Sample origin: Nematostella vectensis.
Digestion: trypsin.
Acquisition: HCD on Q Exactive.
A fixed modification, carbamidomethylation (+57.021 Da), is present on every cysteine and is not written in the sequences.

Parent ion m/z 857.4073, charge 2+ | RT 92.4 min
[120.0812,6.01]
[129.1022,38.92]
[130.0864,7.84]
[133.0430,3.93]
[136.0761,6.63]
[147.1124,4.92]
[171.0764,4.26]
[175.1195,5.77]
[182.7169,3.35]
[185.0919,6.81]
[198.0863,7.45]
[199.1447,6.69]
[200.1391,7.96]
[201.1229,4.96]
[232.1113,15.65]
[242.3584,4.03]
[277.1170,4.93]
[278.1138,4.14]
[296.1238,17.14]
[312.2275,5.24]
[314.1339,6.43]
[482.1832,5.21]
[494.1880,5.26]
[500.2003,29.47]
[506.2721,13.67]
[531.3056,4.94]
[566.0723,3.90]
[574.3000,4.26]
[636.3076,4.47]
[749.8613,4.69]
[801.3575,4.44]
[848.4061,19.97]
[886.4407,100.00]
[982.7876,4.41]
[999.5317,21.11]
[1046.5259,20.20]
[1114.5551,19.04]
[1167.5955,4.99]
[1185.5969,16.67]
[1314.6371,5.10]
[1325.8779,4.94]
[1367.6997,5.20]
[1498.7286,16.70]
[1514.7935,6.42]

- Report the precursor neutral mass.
  Mass (neutral) 1712.800 Da, computed as (m/z − 1.00728) × 2.

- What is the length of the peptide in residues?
  Peptide length = 15 residues.

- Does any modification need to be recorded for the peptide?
  No, none.

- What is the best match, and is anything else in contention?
  QSPSEADIPEEGWLR
Est. probability: 99%

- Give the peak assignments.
  175.1195: y1, 185.0919: int. SP, 198.0863: b2-H2O, 296.1238: b3-NH3, 314.1339: int. PSE, 500.2003: int. PSEAD, 531.3056: y4, 749.8613: y13++, 848.4061: precursor-H2O++, 886.4407: y7, 999.5317: y8, 1114.5551: y9, 1167.5955: y10-H2O, 1185.5969: y10, 1314.6371: y11, 1498.7286: y13

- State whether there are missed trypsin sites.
  Missed sites: 0.

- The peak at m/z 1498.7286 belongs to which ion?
  For m/z 1498.7286, the assignment is y13: the last 13 residues (PSEADIPEEGWLR), charge 1+.

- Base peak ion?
  That peak, m/z 886.4407, is y7: the last 7 residues (PEEGWLR), charge 1+.

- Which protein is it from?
  E3 ubiquitin-protein ligase UBR4 (NEMVEDRAFT_v1g183554, A7RYW5), residues 1130 to 1144.